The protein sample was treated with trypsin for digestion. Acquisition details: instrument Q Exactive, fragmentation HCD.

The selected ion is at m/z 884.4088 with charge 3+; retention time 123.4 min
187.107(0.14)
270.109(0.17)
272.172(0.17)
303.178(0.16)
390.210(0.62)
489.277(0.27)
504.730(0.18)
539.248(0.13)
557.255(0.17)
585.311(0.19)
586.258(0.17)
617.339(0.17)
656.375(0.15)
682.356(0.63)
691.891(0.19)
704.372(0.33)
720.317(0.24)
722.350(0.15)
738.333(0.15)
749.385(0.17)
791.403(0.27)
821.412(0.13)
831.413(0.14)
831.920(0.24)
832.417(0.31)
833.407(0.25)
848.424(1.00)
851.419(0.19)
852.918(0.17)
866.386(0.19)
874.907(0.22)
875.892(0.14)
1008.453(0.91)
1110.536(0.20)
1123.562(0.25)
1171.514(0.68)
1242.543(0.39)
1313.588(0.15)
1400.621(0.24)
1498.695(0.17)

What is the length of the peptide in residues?
It has 25 residues.

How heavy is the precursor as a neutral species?
2650.205 Da. Working: subtract the proton mass 1.00728 from the m/z, then multiply by 3.

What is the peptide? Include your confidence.
1) SVTGTEYISANQSAAYC(cam)GSSQVSQR | high

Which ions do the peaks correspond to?
b(2)+ 187.107, y(2)+ 303.178, y(3)+ 390.210, y(4)+ 489.277, y(9)++ 504.730, b(6)-H2O+ 557.255, y(10)++ 586.258, y(5)+ 617.339, y(6)+ 704.372, b(7)-H2O+ 720.317, b(7)+ 738.333, y(7)+ 791.403, b(8)-H2O+ 833.407, y(8)+ 848.424, b(8)+ 851.419, y(9)+ 1008.453, y(10)+ 1171.514, y(11)+ 1242.543, y(12)+ 1313.588, y(13)+ 1400.621

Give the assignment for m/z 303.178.
m/z 303.178 corresponds to y(2)+, i.e. the last 2 residues (QR), charge 1+.

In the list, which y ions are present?
y2, y3, y4, y5, y6, y7, y8, y9, y10, y11, y12 and y13.

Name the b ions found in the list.
b2, b7 and b8.

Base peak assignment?
The signal at m/z 848.424 corresponds to y(8)+, namely the last 8 residues (GSSQVSQR), charge 1+.